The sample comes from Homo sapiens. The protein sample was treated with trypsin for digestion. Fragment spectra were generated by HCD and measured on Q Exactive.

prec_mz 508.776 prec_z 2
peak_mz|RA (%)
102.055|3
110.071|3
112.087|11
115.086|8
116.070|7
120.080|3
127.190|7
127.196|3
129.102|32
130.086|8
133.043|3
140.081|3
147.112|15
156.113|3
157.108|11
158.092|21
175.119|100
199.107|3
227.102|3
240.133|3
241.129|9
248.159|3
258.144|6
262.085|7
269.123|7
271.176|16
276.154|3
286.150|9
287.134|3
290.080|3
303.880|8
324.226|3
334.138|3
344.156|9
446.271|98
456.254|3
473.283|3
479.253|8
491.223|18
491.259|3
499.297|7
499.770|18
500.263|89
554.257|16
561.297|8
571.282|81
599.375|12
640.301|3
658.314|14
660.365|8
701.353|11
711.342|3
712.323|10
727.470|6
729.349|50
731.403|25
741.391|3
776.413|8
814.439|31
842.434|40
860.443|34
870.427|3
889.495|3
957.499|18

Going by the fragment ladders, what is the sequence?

The precursor ion at m/z 508.776 carries charge 2+, so its neutral mass is 1015.537 Da.

y series, reading in from the C-terminus, initial value water plus a proton (19.018):
y1 175.119: +156.101 = R
y(n) 446.271: +271.152 = an unread stretch
y(n) 561.297: +115.026 = D
y(n) 660.365: +99.068 = V
y(n) 731.403: +71.038 = A
y(n) 860.443: +129.040 = E
Final y -> MH+: 156.10 = R

b series | from N-terminus | start H+ (1.007):
b2 286.150: +285.143 = maybe E + R, or V + W; order not shown
b4 456.254: +170.104 = maybe A + V, or G + L/I; order not shown
b5 571.282: +115.028 = D
b6 658.314: +87.032 = S
b7 729.349: +71.035 = A
b8 842.434: +113.085 = L/I
Gap from the last b ion to MH+ - H2O: 156.10 = R

The assignment is REAVDSALR, and calculation gives its mass as 1015.541 Da. The ladders do not distinguish L from I.

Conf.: confident
Ion assignments:
102.055 → imm(E)
112.087 → imm(R-NH3)
157.108 → y1-H2O+
158.092 → y1-NH3+
175.119 → y1+
269.123 → b2-NH3+
271.176 → y2-NH3+
286.150 → b2+
446.271 → y4+
456.254 → b4+
499.770 → precursor-H2O++
500.263 → precursor-NH3++
554.257 → b5-NH3+
561.297 → y5+
571.282 → b5+
640.301 → b6-H2O+
658.314 → b6+
660.365 → y6+
701.353 → a7+
711.342 → b7-H2O+
712.323 → b7-NH3+
729.349 → b7+
731.403 → y7+
814.439 → a8+
842.434 → b8+
860.443 → y8+